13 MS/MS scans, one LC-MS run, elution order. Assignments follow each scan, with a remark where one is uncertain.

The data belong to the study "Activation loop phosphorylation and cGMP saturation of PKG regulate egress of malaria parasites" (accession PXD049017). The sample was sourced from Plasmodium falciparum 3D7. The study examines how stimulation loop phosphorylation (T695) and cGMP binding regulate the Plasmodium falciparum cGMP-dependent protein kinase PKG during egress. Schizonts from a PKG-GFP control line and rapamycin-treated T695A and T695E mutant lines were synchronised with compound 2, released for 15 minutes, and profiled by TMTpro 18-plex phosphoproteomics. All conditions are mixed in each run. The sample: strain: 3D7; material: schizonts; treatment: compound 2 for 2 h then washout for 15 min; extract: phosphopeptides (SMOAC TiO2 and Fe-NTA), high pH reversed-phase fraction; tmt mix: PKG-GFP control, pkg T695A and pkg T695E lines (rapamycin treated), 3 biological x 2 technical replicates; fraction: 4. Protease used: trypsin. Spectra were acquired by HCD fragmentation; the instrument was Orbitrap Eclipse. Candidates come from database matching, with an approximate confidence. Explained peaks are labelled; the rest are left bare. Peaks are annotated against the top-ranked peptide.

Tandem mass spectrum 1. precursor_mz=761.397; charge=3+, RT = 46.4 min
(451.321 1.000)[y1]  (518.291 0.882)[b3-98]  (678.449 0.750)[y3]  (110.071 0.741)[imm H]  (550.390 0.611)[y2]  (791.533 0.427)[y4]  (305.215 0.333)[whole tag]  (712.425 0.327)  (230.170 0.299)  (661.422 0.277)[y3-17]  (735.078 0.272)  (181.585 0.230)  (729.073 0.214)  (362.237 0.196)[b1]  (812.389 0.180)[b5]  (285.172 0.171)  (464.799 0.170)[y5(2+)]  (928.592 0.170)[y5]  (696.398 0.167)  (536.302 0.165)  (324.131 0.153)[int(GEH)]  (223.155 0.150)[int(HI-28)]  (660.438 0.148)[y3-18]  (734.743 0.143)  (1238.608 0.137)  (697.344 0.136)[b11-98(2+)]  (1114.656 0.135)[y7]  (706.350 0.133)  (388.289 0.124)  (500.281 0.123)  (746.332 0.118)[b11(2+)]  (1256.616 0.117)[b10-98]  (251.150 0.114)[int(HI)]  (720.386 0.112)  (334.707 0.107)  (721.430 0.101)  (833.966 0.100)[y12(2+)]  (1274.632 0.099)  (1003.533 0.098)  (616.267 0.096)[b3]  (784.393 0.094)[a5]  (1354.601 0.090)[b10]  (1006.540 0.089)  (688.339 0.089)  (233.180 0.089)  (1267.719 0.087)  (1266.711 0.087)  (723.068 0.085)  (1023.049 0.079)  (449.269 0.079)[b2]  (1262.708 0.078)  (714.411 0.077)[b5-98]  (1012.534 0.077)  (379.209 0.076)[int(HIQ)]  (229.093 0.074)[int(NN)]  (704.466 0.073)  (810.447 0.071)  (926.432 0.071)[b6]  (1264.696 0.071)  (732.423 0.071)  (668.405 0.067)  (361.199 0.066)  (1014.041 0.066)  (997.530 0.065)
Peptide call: [+304.2071]-GSS[+79.9663]PVNNQGEHIQVK[+304.2071] - 99%
Modified residues: a TMTpro tag on the N-terminus, phosphorylation on S3 and a TMTpro tag on K15 | Formula: C82[13C]14H159N24[15N]4O33P | Bonds covered: 11 of 14 | Termini: one end was not made by the enzyme | Order not shown by the fragments: P4-V5, N7-Q8, G9-E10

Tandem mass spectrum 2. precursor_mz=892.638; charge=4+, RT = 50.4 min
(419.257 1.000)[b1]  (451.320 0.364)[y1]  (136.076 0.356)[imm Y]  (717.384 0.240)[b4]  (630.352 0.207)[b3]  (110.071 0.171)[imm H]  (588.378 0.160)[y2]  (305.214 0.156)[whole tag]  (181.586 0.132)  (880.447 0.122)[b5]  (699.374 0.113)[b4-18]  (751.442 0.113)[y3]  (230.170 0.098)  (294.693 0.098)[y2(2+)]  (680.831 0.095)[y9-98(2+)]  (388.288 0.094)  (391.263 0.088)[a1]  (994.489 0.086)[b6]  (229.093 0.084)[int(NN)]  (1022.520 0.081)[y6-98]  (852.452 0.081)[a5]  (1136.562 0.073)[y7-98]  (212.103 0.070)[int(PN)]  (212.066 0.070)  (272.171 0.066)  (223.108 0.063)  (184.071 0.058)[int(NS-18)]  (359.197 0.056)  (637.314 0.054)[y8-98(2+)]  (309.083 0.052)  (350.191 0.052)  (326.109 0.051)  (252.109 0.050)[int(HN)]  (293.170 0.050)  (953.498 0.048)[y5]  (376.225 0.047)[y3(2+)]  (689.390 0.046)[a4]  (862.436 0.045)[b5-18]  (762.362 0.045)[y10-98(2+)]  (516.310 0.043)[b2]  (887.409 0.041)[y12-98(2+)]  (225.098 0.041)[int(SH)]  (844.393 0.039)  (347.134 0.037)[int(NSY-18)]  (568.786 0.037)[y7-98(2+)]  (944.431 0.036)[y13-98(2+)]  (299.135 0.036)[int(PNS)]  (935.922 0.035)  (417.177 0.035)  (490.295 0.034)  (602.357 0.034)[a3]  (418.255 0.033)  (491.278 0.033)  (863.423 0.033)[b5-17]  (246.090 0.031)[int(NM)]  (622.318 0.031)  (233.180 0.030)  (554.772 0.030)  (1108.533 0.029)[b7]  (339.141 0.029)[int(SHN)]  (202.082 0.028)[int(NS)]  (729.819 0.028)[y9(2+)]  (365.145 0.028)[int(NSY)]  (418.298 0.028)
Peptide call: [+304.2071]-NPNSYNNNNNMNSYYSHNS[+79.9663]SDYHK[+304.2071] picked at isotope +1 - 85%
Modified residues: a TMTpro tag on the N-terminus, phosphorylation on S19 and a TMTpro tag on K24 | Formula: C135[13C]14H215N40[15N]4O54PS | Bonds covered: 12 of 23 | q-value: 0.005 | Order not shown by the fragments: N8-Y15, S16-S19, S20-D21

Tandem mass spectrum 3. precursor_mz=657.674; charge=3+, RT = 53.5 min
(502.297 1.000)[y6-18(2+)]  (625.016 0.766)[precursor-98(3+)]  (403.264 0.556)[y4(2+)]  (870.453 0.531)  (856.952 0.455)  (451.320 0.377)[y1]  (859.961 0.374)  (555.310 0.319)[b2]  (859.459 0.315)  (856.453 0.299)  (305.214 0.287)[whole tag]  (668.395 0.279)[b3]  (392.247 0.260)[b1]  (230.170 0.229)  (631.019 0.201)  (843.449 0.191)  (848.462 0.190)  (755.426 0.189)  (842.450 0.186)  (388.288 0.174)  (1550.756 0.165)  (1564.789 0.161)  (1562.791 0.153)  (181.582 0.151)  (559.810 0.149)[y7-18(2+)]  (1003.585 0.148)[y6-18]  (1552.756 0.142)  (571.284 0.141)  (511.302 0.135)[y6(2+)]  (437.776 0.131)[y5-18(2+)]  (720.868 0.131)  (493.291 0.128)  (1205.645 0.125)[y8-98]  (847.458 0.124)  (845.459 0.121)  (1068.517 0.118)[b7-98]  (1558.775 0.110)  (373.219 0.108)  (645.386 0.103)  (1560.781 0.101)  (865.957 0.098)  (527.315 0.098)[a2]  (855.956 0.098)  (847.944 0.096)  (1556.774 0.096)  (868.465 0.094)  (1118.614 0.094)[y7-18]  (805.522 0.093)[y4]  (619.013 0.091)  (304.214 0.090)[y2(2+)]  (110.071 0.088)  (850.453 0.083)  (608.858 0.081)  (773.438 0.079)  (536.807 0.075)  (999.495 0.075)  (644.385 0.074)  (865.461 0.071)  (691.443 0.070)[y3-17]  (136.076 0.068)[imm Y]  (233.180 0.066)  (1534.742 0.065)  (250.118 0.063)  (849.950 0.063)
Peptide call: [+304.2071]-SYLS[+79.9663]N[+0.9840]ESPTRK[+304.2071] - 60%

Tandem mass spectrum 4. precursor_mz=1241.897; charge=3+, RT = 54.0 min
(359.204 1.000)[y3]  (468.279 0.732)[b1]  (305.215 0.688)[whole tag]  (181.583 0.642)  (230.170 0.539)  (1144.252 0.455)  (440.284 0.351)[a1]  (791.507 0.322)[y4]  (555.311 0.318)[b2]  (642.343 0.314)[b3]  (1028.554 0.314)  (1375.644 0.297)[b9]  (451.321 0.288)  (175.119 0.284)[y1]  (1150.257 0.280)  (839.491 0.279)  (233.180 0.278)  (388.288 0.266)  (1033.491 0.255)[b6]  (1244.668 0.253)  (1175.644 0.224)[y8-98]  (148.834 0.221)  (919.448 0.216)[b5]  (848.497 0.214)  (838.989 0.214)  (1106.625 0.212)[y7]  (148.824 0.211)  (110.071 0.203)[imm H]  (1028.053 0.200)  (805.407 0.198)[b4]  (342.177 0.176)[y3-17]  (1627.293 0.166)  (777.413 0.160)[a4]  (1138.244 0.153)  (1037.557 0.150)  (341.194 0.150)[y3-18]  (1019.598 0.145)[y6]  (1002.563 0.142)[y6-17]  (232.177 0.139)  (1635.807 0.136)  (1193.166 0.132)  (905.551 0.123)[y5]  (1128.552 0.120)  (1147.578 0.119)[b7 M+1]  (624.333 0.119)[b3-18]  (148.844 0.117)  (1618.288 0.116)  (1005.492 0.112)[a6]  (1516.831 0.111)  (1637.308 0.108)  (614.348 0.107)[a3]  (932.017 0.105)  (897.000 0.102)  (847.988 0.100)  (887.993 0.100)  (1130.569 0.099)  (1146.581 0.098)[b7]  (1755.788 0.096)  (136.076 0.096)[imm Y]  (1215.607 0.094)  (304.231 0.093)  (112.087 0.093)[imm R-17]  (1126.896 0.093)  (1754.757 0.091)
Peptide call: [+304.2071]-YSSYNNLNDGHS[+79.9663]DK[+304.2071]S[+79.9663]S[+79.9663]SNNK[+304.2071]PSR - 80% / [+304.2071]-YSSYNNLNDGHS[+79.9663]DK[+304.2071]S[+79.9663]SS[+79.9663]NNK[+304.2071]PSR - 15%
Localization is not certain.

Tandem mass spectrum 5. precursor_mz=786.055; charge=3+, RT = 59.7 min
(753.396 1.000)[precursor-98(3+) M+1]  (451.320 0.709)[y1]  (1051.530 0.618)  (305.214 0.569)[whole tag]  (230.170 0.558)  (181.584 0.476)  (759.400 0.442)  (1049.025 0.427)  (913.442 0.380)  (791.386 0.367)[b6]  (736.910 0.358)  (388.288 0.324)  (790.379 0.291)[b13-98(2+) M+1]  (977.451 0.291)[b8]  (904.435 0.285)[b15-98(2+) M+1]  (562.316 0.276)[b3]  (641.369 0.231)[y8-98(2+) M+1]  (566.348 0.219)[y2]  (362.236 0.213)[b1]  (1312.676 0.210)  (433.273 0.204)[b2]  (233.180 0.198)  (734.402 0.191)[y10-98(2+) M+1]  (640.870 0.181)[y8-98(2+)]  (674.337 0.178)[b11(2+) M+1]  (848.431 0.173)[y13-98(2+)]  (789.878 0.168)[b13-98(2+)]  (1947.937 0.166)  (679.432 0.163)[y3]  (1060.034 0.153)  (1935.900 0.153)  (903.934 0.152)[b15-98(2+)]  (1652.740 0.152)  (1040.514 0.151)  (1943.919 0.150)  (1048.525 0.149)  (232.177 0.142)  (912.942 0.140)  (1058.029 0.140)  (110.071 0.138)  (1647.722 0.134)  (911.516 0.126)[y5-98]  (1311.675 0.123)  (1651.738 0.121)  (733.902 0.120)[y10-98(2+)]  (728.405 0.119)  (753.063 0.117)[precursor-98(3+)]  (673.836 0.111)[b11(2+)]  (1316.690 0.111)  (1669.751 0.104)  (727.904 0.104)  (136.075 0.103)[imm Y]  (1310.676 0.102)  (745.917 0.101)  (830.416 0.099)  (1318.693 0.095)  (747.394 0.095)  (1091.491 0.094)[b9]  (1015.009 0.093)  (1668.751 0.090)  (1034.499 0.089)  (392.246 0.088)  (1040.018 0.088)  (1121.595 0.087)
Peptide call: [+304.2071]-GAEGGDADNVRYS[+79.9663]IDK[+304.2071] picked at isotope +1 - 99%
Modified residues: a TMTpro tag on the N-terminus, phosphorylation on S13 and a TMTpro tag on K16 | Formula: C84[13C]14H158N23[15N]4O37P | Bonds covered: 10 of 15 | Order not shown by the fragments: G4-D6, A7-D8, V10-R11, Y12-S13

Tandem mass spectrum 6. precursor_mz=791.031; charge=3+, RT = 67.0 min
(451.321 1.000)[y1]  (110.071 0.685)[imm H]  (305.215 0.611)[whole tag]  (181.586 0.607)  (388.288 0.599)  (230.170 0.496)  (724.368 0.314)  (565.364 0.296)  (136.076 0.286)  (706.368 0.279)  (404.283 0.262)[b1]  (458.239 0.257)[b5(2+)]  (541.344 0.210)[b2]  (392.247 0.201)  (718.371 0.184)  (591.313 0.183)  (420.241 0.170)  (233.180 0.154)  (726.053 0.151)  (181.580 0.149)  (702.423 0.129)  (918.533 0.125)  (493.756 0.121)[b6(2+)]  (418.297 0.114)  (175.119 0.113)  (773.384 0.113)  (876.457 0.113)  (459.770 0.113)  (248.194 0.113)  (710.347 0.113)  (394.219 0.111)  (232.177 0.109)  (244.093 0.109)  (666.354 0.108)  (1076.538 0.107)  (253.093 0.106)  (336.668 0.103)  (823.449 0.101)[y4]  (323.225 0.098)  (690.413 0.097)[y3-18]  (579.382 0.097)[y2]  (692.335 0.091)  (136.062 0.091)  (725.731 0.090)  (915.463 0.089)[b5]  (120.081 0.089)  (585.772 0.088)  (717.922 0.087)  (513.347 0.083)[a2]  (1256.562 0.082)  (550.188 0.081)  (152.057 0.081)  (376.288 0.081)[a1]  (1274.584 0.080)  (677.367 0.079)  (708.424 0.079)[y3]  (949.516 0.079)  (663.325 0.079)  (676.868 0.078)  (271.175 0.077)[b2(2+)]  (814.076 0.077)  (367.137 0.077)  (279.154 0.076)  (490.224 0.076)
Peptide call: [+304.2071]-VHMNEALS[+79.9663]S[+79.9663]NDEQK[+304.2071] picked at isotope +1 - 98%
Modified residues: a TMTpro tag on the N-terminus, phosphorylation on S8, phosphorylation on S9 and a TMTpro tag on K14 | Formula: C80[13C]14H156N22[15N]4O38P2S | Bonds covered: 8 of 13 | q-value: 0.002 | Order not shown by the fragments: M3-E5, L7-N10

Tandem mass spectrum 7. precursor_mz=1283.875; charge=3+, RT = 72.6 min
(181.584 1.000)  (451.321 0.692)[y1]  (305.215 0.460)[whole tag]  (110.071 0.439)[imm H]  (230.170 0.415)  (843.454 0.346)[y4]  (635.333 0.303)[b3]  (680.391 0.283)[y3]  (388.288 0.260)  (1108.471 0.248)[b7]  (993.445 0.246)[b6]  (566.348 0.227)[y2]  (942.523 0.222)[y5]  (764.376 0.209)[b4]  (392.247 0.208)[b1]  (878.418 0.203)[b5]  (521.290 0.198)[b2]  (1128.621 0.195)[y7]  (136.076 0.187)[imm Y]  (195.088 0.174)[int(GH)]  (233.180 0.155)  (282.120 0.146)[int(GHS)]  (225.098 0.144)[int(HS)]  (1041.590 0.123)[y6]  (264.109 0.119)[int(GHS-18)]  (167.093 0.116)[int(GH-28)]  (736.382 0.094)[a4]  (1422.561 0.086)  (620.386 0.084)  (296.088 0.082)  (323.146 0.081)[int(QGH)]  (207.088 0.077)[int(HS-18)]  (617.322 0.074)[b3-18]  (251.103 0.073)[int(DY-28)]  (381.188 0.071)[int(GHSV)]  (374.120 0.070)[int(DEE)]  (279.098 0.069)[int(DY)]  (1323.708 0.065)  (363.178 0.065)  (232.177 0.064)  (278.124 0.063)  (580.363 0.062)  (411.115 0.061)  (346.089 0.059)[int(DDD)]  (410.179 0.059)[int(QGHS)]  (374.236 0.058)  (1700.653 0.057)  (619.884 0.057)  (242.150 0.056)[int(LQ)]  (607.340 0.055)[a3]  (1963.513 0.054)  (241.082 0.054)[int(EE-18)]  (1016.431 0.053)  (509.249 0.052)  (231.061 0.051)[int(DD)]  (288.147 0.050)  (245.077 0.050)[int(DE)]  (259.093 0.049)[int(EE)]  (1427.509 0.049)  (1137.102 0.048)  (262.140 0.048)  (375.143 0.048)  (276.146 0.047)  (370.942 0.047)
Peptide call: [+304.2071]-SENENDDES[+79.9663]DYDDDEELQGHSVVYNDK[+304.2071] picked at isotope +1 - 80% / [+304.2071]-SENENDDESDY[+79.9663]DDDEELQGHSVVYNDK[+304.2071] picked at isotope +1 - 15%
Localization is not certain.

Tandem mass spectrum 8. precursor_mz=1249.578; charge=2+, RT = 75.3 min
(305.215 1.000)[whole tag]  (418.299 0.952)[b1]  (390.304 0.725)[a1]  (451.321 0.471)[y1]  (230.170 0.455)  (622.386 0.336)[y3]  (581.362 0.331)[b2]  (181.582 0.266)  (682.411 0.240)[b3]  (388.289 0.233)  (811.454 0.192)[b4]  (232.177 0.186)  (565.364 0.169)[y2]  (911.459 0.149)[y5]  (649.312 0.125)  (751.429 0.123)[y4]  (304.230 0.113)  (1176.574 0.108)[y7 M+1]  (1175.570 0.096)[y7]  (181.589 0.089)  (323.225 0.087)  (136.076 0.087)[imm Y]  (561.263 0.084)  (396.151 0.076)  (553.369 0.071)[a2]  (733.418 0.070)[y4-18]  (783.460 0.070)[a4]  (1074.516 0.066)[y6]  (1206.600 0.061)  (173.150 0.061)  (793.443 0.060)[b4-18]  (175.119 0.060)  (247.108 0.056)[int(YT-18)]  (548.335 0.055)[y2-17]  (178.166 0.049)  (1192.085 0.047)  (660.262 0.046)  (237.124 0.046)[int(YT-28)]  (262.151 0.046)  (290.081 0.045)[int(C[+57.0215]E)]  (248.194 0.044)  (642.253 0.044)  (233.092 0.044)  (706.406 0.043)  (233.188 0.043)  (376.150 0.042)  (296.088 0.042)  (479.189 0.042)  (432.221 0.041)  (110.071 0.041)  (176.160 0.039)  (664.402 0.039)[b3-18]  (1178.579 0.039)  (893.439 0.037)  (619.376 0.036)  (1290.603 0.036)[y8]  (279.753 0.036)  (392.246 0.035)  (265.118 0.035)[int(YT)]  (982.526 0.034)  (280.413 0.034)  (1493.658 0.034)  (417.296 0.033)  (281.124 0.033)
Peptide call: [+304.2071]-IYTETS[+79.9663]QDTYC[+57.0215]EGNK[+304.2071] picked at isotope +1 - 55% / [+304.2071]-IYTET[+79.9663]SQDTYC[+57.0215]EGNK[+304.2071] picked at isotope +1 - 40%
Localization is not certain.

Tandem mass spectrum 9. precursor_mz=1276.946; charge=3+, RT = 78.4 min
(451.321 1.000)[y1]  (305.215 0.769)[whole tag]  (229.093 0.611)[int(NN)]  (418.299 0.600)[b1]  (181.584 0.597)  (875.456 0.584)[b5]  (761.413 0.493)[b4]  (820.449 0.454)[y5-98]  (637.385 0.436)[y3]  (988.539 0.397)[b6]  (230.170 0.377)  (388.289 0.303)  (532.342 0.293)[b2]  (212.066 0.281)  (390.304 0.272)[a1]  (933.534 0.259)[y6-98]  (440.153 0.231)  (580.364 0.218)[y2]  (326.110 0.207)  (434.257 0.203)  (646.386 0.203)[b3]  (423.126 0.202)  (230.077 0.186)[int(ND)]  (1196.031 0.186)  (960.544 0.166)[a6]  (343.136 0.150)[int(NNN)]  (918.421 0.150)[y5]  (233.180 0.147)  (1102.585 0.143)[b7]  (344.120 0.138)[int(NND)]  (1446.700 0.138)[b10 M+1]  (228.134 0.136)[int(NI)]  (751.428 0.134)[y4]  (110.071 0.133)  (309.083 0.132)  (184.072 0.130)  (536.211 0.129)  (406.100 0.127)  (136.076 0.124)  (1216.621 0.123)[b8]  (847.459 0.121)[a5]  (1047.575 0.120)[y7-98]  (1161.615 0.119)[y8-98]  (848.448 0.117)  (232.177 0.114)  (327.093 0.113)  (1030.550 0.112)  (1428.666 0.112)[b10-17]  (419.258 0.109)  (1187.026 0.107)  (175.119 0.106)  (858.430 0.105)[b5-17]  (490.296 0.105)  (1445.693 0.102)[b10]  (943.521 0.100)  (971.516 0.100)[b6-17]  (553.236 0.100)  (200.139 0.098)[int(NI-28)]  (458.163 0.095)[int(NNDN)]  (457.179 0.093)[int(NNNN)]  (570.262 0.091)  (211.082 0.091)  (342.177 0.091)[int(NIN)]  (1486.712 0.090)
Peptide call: [+304.2071]-INNDNINNDNINNNNIVNNNNNIS[+79.9663]NGEK[+304.2071] picked at isotope +1 - 75%

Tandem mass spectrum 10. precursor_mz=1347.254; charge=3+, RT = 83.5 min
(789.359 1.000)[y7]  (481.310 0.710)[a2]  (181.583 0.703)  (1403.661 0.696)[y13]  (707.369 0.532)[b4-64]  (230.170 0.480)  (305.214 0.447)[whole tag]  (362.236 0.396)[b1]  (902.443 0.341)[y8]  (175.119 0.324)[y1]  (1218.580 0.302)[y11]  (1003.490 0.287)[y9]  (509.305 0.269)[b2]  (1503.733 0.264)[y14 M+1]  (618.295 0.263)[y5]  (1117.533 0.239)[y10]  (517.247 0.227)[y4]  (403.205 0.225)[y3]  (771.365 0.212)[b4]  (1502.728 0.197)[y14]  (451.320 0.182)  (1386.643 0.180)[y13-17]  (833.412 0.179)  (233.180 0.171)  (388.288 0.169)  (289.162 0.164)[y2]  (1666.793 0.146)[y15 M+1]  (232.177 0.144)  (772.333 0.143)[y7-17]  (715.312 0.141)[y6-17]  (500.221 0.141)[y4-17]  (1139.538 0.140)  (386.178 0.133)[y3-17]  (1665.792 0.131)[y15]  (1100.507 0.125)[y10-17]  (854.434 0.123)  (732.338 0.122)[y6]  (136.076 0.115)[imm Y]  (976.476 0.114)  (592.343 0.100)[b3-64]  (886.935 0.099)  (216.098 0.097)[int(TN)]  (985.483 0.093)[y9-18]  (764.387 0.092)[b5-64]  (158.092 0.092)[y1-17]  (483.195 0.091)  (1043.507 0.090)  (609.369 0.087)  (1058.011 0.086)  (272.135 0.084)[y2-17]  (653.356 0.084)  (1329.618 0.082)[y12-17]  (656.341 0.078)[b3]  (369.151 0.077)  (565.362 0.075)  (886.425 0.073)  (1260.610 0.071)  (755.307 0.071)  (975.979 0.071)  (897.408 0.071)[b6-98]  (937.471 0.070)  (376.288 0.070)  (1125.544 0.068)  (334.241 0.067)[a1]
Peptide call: [+304.2071]-GFM[+15.9949]DGS[+79.9663]SK[+304.2071]GS[+79.9663]NDENYYVGQTNTIGNTNNNR picked at isotope +1 - 30% / [+304.2071]-GFM[+15.9949]DGS[+79.9663]S[+79.9663]K[+304.2071]GSNDENYYVGQTNTIGNTNNNR picked at isotope +1 - 30% / [+304.2071]-GFM[+15.9949]DGSS[+79.9663]K[+304.2071]GS[+79.9663]NDENYYVGQTNTIGNTNNNR picked at isotope +1 - 20% / [+304.2071]-GFM[+15.9949]DGS[+79.9663]SK[+304.2071]GSNDENY[+79.9663]YVGQTNTIGNTNNNR picked at isotope +1 - 5%
Localization is not certain.

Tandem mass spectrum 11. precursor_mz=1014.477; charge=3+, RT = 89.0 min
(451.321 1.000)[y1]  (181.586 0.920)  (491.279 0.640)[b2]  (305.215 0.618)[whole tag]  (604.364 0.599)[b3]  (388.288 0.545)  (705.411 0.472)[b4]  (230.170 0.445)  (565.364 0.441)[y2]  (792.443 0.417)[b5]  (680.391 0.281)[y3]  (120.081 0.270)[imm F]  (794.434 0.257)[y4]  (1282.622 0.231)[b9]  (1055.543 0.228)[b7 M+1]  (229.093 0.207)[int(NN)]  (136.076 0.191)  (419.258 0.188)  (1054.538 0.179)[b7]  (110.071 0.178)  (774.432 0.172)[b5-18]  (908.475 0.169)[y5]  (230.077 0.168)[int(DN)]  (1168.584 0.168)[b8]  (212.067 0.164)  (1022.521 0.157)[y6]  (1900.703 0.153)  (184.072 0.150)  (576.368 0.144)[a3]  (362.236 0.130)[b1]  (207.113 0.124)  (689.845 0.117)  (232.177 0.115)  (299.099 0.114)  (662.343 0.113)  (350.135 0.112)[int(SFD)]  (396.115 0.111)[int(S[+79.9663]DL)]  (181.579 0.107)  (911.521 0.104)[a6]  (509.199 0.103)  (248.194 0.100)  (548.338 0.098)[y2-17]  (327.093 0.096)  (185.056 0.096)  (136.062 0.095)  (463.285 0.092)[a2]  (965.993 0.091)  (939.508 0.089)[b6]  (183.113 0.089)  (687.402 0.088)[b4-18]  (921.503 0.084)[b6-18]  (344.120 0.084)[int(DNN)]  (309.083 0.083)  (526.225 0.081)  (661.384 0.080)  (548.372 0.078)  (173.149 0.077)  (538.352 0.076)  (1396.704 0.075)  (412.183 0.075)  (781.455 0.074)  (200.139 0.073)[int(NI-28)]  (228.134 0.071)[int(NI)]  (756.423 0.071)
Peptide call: [+304.2071]-GEITSFDNNINNS[+79.9663]DLNNNDNK[+304.2071] picked at isotope +1 - 95%
Modified residues: a TMTpro tag on the N-terminus, phosphorylation on S13 and a TMTpro tag on K21 | Formula: C110[13C]14H197N32[15N]4O50P | Bonds covered: 15 of 20 | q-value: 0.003 | Order not shown by the fragments: I10-L15

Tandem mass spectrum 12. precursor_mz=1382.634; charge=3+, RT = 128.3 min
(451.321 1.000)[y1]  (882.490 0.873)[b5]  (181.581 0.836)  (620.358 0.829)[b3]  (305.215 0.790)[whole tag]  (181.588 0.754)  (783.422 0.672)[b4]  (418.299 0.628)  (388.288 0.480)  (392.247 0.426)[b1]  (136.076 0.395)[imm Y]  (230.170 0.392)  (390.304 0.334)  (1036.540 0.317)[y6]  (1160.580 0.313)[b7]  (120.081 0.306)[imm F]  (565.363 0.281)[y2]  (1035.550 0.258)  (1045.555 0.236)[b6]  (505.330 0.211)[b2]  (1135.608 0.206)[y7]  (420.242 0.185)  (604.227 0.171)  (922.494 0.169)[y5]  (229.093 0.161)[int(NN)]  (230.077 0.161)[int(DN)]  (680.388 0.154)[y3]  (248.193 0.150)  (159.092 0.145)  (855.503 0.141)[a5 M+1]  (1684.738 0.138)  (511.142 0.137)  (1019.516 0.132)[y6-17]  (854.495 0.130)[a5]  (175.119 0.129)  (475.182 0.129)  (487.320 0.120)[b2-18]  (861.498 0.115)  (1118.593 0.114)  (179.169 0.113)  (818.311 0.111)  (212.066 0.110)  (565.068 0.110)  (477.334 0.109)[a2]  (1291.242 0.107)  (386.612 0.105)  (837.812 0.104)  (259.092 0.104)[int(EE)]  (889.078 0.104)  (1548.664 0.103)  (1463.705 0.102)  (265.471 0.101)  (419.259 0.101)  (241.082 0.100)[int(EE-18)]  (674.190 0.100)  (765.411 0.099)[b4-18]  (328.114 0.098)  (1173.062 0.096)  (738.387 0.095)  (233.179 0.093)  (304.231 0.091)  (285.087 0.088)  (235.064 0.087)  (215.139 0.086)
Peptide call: [+304.2071]-SIDYVYDNT[+79.9663]SNDNNYFTDEELLVNNQN[+0.9840]NK[+304.2071] picked at isotope +1 - 85%
Modified residues: a TMTpro tag on the N-terminus, phosphorylation on T9, deamidation on N27 and a TMTpro tag on K29 | Formula: C163[13C]14H265N40[15N]4O68P | Bonds covered: 13 of 28 | Order not shown by the fragments: N8-L22, N25-Q26

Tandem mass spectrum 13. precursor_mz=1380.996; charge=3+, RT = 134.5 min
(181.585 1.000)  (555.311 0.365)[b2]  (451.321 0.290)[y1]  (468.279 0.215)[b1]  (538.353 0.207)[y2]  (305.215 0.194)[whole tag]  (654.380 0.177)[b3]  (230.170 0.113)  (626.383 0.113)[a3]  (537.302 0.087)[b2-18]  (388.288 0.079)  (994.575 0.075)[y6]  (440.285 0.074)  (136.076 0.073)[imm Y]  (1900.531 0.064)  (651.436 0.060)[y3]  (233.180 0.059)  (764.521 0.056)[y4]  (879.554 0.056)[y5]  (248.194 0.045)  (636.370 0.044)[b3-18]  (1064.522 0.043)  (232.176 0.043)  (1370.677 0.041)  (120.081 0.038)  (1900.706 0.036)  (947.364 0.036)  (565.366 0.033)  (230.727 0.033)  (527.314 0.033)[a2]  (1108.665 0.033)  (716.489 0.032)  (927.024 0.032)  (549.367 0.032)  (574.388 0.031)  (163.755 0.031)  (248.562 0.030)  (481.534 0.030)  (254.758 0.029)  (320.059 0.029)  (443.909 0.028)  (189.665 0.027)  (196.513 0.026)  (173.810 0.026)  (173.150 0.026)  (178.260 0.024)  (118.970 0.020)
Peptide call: [+304.2071]-YSVPT[+79.9663]QEDEEESDTRENYIYSILN[+0.9840]DIISK[+304.2071] picked at isotope +1 - 85%
Modified residues: a TMTpro tag on the N-terminus, phosphorylation on T5, deamidation on N24 and a TMTpro tag on K29 | Formula: C165[13C]14H278N37[15N]4O68P | Bonds covered: 9 of 28 | Order not shown by the fragments: P4-L23